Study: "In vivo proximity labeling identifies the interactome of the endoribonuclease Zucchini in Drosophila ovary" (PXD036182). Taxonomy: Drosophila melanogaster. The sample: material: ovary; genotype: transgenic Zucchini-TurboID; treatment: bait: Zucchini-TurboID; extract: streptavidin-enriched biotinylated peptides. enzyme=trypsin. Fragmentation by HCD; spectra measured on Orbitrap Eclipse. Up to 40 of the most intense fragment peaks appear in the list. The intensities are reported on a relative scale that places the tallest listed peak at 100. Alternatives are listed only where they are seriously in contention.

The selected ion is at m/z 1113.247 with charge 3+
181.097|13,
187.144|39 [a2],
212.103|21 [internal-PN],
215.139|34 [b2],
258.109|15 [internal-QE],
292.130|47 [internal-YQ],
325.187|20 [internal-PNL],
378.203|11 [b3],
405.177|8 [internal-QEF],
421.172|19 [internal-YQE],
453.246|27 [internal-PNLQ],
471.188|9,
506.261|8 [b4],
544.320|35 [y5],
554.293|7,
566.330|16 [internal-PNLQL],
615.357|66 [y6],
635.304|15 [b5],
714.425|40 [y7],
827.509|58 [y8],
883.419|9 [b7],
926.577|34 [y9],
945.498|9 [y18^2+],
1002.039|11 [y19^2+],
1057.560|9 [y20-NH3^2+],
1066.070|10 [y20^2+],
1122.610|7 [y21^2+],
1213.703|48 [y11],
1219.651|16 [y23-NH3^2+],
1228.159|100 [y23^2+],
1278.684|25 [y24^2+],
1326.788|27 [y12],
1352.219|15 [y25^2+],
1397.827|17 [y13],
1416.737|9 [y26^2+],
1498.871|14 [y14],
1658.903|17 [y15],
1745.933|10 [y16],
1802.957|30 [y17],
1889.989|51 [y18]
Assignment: TLYQEFTPNLQLSGSC[Carbamidomethyl]TALTWVLVAGSRPK - very strong
Calculated monoisotopic mass: 3336.7176 Da
Intensity explained: 97%
Protein: RE25260p (CG2396, Q8SXT6)
Organism: Drosophila melanogaster
Cleavage: one end was not made by the enzyme
Residues the ladder does not order: T1-L2, P8-N9, T20-W21, G26-K30